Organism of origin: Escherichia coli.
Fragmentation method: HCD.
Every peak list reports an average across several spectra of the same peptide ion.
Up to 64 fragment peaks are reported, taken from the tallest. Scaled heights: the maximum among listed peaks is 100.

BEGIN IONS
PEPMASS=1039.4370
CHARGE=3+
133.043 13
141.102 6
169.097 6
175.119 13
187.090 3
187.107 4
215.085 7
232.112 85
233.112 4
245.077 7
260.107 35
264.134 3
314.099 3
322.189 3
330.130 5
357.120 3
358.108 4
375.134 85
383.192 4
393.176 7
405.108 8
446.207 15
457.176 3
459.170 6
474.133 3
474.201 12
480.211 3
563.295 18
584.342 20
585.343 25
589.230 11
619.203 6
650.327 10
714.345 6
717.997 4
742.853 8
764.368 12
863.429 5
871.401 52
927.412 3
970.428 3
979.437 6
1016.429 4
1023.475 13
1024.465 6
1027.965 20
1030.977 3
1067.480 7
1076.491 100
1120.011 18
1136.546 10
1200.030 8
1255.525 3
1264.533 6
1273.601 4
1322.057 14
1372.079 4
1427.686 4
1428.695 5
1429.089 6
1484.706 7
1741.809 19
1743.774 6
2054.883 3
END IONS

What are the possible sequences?
C[+57.0215]VDVDEC[+57.0215]SPPSEPC[+57.0215]GPGHLC[+57.0215]VNSPGSFR
Reliability: 99%

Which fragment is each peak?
[(175.119, "y1"), (322.189, "y2"), (563.295, "y5"), (650.327, "y6"), (764.368, "y7"), (863.429, "y8"), (1023.475, "y9"), (1136.546, "y10"), (1273.601, "y11"), (1427.686, "y13"), (714.345, "y13 2+"), (1484.706, "y14"), (742.853, "y14 2+"), (1741.809, "y16"), (871.401, "y16 2+"), (979.437, "y18 2+"), (1027.965, "y19 2+"), (1076.491, "y20 2+"), (1120.011, "y21 2+"), (1200.030, "y22 2+"), (1264.533, "y23 2+"), (1322.057, "y24 2+"), (1429.089, "y26 2+"), (260.107, "b2"), (375.134, "b3"), (474.201, "b4"), (589.230, "b5"), (927.412, "y17-NH3 2+"), (970.428, "y18-H2O 2+"), (1067.480, "y20-H2O 2+"), (1255.525, "y23-H2O 2+"), (357.120, "b3-H2O"), (133.043, "a1"), (232.112, "a2"), (446.207, "a4"), (245.077, "int. DE"), (330.130, "int. DVD"), (405.108, "int. DEC[+57.0215]"), (459.170, "int. DVDE"), (233.112, "a2 M+1"), (1024.465, "y9 M+1"), (1428.695, "y13 M+1")]

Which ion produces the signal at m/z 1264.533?
The peak at m/z 1264.533 is the ion y23 2+, which here means the last 23 residues (ECSPPSEPCGPGHLCVNSPGSFR), charge 2+.

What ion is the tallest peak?
m/z 1076.491 is due to y20 2+, that is, the last 20 residues (PPSEPCGPGHLCVNSPGSFR), charge 2+.